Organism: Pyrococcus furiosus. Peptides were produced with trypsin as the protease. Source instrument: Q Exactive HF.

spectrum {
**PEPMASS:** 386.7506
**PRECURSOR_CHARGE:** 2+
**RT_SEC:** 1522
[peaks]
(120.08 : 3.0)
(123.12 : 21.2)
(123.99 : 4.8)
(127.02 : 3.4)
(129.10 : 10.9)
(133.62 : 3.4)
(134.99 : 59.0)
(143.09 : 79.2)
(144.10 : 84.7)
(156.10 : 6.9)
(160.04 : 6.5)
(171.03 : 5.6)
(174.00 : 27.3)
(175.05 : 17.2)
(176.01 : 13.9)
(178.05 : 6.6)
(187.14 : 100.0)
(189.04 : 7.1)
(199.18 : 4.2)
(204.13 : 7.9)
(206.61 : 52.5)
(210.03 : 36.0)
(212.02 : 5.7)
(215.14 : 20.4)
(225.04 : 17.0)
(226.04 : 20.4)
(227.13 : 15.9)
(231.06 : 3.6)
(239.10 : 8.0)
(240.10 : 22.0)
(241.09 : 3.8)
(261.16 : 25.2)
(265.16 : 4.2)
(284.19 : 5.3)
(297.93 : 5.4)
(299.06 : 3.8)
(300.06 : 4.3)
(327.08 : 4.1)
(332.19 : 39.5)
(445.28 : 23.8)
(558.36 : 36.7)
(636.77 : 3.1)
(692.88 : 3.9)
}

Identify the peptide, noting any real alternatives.
- TLILAGGK, very strong, 99%

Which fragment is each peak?
- 129.10: y1-18
- 187.14: a2
- 204.13: y2
- 215.14: b2
- 261.16: y3
- 332.19: y4
- 445.28: y5
- 558.36: y6

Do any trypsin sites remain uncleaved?
No site was missed.

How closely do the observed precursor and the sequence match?
The m/z calculates to 386.7500, so the error is +1.6 ppm.